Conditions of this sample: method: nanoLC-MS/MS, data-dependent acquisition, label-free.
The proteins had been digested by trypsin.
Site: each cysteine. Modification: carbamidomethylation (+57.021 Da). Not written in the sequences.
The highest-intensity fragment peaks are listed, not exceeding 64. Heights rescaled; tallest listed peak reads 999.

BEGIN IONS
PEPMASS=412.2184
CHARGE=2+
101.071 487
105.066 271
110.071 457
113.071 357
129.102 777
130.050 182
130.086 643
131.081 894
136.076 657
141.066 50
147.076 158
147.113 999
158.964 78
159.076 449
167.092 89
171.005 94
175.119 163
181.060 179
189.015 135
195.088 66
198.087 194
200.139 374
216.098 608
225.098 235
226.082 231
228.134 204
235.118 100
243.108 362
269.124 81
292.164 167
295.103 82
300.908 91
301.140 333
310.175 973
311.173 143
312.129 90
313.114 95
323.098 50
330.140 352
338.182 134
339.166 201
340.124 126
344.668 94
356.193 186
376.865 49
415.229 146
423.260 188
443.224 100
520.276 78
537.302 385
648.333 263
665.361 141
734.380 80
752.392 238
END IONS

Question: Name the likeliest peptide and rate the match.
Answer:
1. ASQNIYK	99%

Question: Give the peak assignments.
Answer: 147.113 y1; 310.175 y2; 423.260 y3; 537.302 y4; 665.361 y5; 752.392 y6; 159.076 b2; 129.102 y1-18; 130.086 y1-17; 292.164 y2-18; 520.276 y4-17; 648.333 y5-17; 734.380 y6-18; 141.066 b2-18; 269.124 b3-18; 131.081 a2; 198.087 int SQ-18; 200.139 int NI-28; 216.098 int SQ; 228.134 int NI; 243.108 int QN; 312.129 int SQN-18; 330.140 int SQN; 356.193 int QNI; 443.224 int SQNI; 101.071 immonium Q; 136.076 immonium Y

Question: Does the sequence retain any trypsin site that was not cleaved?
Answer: None were missed.

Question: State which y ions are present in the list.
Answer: y1, y2, y3, y4, y5 and y6.